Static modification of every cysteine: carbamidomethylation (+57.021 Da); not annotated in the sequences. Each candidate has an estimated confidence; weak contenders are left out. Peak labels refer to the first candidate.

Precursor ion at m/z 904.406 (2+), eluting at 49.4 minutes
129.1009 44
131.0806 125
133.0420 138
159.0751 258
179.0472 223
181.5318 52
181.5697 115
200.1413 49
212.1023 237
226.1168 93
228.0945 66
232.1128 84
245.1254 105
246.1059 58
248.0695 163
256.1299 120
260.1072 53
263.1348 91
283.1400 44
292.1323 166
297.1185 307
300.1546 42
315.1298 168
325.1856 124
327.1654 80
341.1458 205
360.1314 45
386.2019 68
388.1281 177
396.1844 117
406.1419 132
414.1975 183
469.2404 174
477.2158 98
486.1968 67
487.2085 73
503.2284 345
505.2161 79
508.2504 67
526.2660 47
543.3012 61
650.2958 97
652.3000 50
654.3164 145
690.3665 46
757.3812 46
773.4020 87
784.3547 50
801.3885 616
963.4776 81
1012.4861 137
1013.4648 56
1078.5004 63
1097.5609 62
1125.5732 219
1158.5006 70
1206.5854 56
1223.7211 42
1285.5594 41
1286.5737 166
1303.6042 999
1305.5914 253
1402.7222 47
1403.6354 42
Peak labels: y1 +C = 179.0472, y2 +L = 292.1323, y4 +PN = 503.2284, y5 +F = 650.2958, y8 +KGQ = 963.4776, y9 +D = 1078.5004, y12 +PGA = 1303.6042, y12^2 = 652.3000, b2 +SA = 159.0751, b3 +S = 246.1059, b4 +C = 406.1419, b5 +V = 505.2161, b12 = 1158.5006, b13 +F = 1305.5914, y4-17 = 486.1968, y12-17 = 1286.5737, b3-18 = 228.0945, b4-18 = 388.1281, a2 = 131.0806, a5 = 477.2158, PN internal = 212.1023, PGA internal = 226.1168, CV-28 internal = 232.1128, SC internal = 248.0695, CV internal = 260.1072, PNL internal = 325.1856, PGAD internal = 341.1458, PGADK internal = 469.2404, imm C(cam) = 133.0420
ID: SASCVPGADKGQFPNLC - near certain, 99%
Mods: only the fixed ones
Monoisotopic mass: 1806.8029 Da
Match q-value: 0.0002
Protein: Lactotransferrin (LTF, P02788)
Position in protein: 173-189
Species: Homo sapiens

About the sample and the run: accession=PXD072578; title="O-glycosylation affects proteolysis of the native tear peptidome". Organism(s): Homo sapiens. Conditions of this sample: material: tear fluid; extract: endogenous peptides (10 kDa filtrate). No protease was added before measurement. The instrument in this experiment was Orbitrap Eclipse; ions were fragmented by HCD.